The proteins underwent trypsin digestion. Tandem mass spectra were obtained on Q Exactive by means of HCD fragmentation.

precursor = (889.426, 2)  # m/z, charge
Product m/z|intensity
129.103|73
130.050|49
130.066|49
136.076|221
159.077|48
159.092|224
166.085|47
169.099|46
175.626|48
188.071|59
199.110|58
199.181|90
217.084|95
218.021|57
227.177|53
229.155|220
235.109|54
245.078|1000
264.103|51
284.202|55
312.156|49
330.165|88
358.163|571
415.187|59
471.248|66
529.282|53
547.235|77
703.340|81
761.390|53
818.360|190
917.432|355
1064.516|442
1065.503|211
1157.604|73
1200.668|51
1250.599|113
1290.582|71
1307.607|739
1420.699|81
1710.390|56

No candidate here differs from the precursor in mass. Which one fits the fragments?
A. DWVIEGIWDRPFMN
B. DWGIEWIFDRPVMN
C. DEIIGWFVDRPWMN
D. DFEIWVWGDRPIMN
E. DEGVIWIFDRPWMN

Option C.

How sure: 99%
Matched peaks: 159.092: imm. W, 199.181: int II-CO, 217.084: a2, 227.177: int II, 245.078: b2, 264.103: y2, 330.165: a3, 358.163: b3, 471.248: b4, 547.235: y4, 703.340: y5, 818.360: y6, 917.432: y7, 1064.516: y8, 1250.599: y9, 1290.582: y10-NH3, 1307.607: y10, 1420.699: y11